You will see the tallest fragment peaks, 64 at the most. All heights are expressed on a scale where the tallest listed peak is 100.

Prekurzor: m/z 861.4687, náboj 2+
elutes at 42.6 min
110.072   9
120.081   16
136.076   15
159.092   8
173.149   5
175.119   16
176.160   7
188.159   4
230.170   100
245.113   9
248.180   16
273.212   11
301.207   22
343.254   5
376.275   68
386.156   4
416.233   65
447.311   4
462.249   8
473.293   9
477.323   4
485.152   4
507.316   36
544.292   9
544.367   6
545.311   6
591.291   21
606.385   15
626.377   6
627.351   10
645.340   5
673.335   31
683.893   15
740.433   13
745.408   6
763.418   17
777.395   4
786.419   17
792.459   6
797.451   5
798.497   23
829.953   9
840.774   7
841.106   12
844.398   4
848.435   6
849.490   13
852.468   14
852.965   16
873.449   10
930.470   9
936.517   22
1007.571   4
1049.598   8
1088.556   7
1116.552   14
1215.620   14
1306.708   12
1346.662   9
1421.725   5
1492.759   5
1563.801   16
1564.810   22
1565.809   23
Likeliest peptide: (+229.16)-AN(+0.98)QEISGWVMK(+229.16), 99%
PTMs: a TMT 6/10/11-plex tag on the N-terminus, deamidation on N2 and a TMT 6/10/11-plex tag on K11
Calculated mass: 1720.9224 Da
Share of listed intensity explained: 59%
Backbone bonds with an ion: 10 of 10
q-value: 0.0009
Species: Oceanidesulfovibrio marinus
Marked peaks: 376.275 (y1 +K(+229.16)); 507.316 (y2 +M); 606.385 (y3 +V); 792.459 (y4 +W); 849.490 (y5 +G); 936.517 (y6 +S); 1049.598 (y7 +I); 1306.708 (y9 +QE); 1421.725 (y10 +N(+0.98)); 301.207 (b1 +(+229.16)-A); 416.233 (b2 +N(+0.98)); 544.292 (b3 +Q); 673.335 (b4 +E); 786.419 (b5 +I); 873.449 (b6 +S); 930.470 (b7 +G); 1116.552 (b8 +W); 1215.620 (b9 +V); 1346.662 (b10 +M); 645.340 (y9-NH3 2+); 273.212 (a1); 1088.556 (a8); 852.468 (precursor-H2O 2+); 159.092 (imm(W)); 230.170 (cleaved tag); 852.965 (precursor-H2O 2+ 13C)

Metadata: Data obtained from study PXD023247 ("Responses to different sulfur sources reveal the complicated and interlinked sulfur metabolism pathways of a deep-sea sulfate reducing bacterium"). organism=Oceanidesulfovibrio marinus. Sample conditions: run type: fraction series; strain: CS1; material: cells. Protease: trypsin. Which instrument and fragmentation? Q Exactive Plus and HCD.